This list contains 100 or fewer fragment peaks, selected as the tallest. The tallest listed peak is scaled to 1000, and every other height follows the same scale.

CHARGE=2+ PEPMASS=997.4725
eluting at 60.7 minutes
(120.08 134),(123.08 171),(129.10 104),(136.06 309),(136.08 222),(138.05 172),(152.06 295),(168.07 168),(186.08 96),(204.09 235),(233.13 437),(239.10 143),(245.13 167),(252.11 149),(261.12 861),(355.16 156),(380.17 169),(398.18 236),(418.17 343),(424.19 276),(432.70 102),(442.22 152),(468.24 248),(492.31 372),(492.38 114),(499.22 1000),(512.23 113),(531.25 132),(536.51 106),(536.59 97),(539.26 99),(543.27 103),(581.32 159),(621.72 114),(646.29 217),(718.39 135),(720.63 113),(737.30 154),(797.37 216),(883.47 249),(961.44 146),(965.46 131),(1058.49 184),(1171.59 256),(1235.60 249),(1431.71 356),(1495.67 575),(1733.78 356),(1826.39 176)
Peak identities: 499.22 y4, 261.12 b2, 1495.67 b12, 233.13 a2, 1733.78 y14, 1431.71 b12-CH4SO, 424.19 int(PYY), 398.18 b3, 136.08 Imm-Y, 646.29 y5, 380.17 b3-H2O, 239.10 y2, 120.08 Imm-F, 965.46 prec-CH4SO^2+, 512.23 b4
Likeliest peptide: YPHNGM[Oxidation]IDLKYFPYYG, probability 90%
PTMs: oxidation on M6
Molecular formula: C96H128N20O25S
Monoisotopic mass: 1992.9080 Da
Mass error: +11.2 ppm
Explained intensity: 46%
Cleavages seen: 6 of 15
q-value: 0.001
Protein: Sodium/potassium-transporting ATPase subunit beta-3 (ATP1B3, P54709)
Location: 204-219
Organism: Homo sapiens
Neutral mass: 1992.930 Da

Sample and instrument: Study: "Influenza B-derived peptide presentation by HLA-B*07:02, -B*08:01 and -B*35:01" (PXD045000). Sample: Homo sapiens. Sample details: strain: C1R.B*35:01; material: B-lymphoblastoid cells; genotype: transfected with HLA-B*35:01; treatment: uninfected; extract: HLA class I peptides immunopurified with W6/32 antibody; fraction: pool 5. These are peptides measured without any protease digest. The experiment used Q Exactive as its mass spectrometer.